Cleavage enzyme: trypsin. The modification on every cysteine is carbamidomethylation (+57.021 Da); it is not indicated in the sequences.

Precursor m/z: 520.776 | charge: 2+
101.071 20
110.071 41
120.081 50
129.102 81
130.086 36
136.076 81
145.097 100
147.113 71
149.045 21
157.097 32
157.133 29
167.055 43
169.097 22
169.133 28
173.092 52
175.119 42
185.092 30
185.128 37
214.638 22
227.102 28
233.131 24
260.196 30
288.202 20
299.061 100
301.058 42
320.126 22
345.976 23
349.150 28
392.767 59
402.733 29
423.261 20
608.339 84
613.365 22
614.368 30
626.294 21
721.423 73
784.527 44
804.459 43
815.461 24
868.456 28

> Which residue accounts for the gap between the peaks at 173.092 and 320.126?
The peaks are 147.034 apart, matching methionine (M) with oxidation with residue mass 147.035.

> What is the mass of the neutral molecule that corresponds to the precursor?
M = (m/z − 1.00728) × 2 = 1039.537 Da.

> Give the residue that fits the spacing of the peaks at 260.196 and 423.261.
The difference is 163.065, which corresponds to tyrosine (Y), residue mass 163.063.

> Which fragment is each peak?
y1 147.113 | y2 260.196 | y3 423.261 | y5 608.339 | y6 721.423 | y7 868.456 | b2 173.092 | b3 320.126 | y1-H2O 129.102 | y1-NH3 130.086 | y7-CH4SO 804.459 | a2 145.097 | ANY internal 349.150 | imm Y 136.076

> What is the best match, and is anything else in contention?
TAM(ox)IANYLK
Certainty: firm

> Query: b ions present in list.
b2 and b3.

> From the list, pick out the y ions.
y1, y2, y3, y5, y6 and y7.

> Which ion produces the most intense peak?
The identity of the m/z 145.097 peak is a2: the first 2 residues (TA), charge 1+, minus CO.